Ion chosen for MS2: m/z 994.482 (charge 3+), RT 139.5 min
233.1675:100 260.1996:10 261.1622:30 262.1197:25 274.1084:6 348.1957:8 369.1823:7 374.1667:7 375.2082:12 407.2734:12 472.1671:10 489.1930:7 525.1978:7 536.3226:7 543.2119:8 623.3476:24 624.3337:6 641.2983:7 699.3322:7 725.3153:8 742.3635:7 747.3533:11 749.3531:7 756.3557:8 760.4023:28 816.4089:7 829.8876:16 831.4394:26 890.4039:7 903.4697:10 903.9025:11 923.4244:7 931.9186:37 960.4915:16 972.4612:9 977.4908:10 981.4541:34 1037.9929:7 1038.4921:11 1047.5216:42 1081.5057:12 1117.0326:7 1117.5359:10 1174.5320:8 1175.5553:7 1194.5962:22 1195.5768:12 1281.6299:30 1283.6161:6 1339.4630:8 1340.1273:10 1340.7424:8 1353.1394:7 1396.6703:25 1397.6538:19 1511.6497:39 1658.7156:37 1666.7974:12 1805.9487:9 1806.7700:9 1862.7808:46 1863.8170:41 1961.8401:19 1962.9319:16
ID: FISDK[Carbamyl]DASIVGFFDDSFSEAHSEFLK
ID confidence: probable
PTMs: carbamylation on K5
Elemental formula: C136H193N31O45
Matched intensity: 63%
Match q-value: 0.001
Protein: Protein disulfide-isomerase A3 (PDIA3, P30101)
Protein positions: 148-173
Species: Homo sapiens
Stretches of unproven order: F1-I2, D4-K5, G11-F12, S22-E23, L25-K26
Assigned peaks:
  260.1996 y2
  407.2734 y3
  623.3476 y5
  760.4023 y6
  831.4394 y7
  960.4915 y8
  1047.5216 y9
  1194.5962 y10
  1281.6299 y11
  641.2983 y11 2+
  1396.6703 y12
  1511.6497 y13
  1658.7156 y14
  829.8876 y14 2+
  931.9186 y16 2+
  981.4541 y17 2+
  1037.9929 y18 2+
  1081.5057 y19 2+
  1117.0326 y20 2+
  1174.5320 y21 2+
  261.1622 b2
  348.1957 b3
  749.3531 b6
  923.4244 y16-NH3 2+
  972.4612 y17-H2O 2+
  890.4039 b8-NH3
  233.1675 a2
  374.1667 internal-SDK[Carbamyl]
  489.1930 internal-SDK[Carbamyl]D
  525.1978 internal-FFDD
  1038.4921 y18 2+ isotope
  1117.5359 y20 2+ isotope

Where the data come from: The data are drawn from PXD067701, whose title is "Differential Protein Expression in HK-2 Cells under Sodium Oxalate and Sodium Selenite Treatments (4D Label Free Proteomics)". Organism: Homo sapiens. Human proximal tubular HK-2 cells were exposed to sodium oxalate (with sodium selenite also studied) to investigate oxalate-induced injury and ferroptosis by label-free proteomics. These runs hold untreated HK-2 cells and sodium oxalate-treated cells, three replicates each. Sample details: strain: HK-2; material: cells. The protease here was trypsin. Mass spectrometer Q Exactive, fragmentation HCD.